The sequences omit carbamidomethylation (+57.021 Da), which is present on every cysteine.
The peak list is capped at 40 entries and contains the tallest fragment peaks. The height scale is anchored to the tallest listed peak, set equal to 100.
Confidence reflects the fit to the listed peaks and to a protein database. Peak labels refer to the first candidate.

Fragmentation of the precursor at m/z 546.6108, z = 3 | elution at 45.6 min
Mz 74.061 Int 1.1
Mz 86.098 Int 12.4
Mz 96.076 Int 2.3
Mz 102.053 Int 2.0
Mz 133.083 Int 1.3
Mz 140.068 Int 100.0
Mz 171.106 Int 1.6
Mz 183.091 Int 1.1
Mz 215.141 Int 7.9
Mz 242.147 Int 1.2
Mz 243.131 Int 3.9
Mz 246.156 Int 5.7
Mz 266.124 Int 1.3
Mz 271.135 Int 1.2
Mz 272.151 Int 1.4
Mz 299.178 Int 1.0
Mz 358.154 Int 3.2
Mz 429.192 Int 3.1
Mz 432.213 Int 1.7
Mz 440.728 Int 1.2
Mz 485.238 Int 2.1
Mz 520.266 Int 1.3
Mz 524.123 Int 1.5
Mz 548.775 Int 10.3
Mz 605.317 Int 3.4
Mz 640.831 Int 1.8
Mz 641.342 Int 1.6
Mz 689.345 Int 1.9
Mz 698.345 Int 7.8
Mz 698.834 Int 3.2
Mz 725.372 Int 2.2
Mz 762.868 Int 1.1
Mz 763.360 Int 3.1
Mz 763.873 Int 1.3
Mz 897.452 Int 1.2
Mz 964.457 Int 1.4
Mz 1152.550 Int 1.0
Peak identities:
246.156	y2
432.213	y4
725.372	y7
897.452	y9
520.266	y11++
548.775	y12++
605.317	y13++
640.831	y14++
698.345	y15++
762.868	y16++
243.131	b2
358.154	b3
429.192	b4
689.345	y15-H2O++
215.141	a2
242.147	int(ALG)
266.124	int(AGH)
86.098	imm L/I
102.053	imm E
Proposed peptides:
* LEDALGAATAGHVADAR [secure, 99%]
PTMs: none; Precursor error: -3.9 ppm; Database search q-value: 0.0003; Protein: Proteasome subunit alpha (psmA, I3R8M7); Location: 71-87; Taxon: Haloferax mediterranei; Measured neutral mass: 1636.811 Da

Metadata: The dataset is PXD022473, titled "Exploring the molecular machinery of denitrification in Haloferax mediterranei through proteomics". In terms of species, the sample is from Haloferax mediterranei ATCC 33500. Experimental condition: strain: R-4 (ATCC 33500); material: membrane fraction (detergent micelles); genotype: wild type; treatment: anaerobic with 50 mM nitrate (denitrifying); time: 6 days anaerobic incubation; medium: 20% salt water with 0.5% yeast extract; extract: Triton X-100 solubilised membrane proteins; method: reversed-phase peptide LC, positive ESI QTOF, Auto MS/MS. Protein digestion was performed with trypsin. Fragmented using CID.